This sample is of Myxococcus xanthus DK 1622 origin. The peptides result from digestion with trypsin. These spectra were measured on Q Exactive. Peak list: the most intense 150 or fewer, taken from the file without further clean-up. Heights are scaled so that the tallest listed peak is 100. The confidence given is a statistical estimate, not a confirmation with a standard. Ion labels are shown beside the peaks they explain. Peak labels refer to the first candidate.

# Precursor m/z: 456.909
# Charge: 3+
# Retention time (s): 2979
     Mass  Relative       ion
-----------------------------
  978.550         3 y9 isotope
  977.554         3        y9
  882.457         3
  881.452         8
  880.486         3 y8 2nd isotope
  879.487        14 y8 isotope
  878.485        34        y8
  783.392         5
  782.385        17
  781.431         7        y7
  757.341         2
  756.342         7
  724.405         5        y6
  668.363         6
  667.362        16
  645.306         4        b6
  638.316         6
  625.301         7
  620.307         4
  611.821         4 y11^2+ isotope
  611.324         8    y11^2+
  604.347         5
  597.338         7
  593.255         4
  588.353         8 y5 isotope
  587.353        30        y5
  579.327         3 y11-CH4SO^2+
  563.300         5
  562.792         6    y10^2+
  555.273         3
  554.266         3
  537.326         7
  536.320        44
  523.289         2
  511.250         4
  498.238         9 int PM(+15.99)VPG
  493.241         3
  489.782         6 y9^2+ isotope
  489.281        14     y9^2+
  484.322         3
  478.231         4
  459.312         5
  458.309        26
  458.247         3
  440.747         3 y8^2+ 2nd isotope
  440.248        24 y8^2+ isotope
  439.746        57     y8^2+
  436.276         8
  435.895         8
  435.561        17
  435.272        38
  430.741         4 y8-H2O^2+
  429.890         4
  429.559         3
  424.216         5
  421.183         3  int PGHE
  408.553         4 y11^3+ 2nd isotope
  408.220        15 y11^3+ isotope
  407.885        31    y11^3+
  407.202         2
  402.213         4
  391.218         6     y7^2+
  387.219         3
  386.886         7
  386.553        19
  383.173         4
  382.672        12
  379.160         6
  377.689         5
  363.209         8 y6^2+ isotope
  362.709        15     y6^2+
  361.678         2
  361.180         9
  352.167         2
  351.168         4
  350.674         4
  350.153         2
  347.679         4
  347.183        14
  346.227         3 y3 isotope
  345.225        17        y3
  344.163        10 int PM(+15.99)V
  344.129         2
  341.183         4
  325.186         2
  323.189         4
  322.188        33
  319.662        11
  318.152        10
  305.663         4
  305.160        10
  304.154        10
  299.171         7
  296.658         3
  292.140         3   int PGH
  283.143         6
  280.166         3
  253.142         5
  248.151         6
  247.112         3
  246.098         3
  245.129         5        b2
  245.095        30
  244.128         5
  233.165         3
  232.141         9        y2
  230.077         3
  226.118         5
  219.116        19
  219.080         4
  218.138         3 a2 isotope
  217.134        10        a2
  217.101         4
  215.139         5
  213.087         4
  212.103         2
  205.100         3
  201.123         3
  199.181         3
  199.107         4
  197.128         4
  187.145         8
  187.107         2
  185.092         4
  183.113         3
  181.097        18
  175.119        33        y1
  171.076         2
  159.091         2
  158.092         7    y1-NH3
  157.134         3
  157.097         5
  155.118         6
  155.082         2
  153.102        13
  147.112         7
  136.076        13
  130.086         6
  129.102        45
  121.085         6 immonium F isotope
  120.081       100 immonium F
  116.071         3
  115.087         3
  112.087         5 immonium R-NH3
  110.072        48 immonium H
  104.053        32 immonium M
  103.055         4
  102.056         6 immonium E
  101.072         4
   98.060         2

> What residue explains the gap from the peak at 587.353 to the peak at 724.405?
The separation is 137.052, consistent with histidine (H) at residue mass 137.059.

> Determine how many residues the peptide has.
12 residues.

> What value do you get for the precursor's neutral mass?
With 1.00728 as the proton mass, (m/z − 1.00728) × 3 = 1367.705 Da.

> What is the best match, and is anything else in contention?
FPM(+15.99)VPGHEIIGR
P(correct): 0.99
Could also be: none found
Looks chimeric with: M(+15.99)PDKVDMTIFR/3 at m/z 456.89, with b2 245.095, y2 322.188, y3 435.272, y4 536.320, y5 667.362, y6 782.385, y7 881.452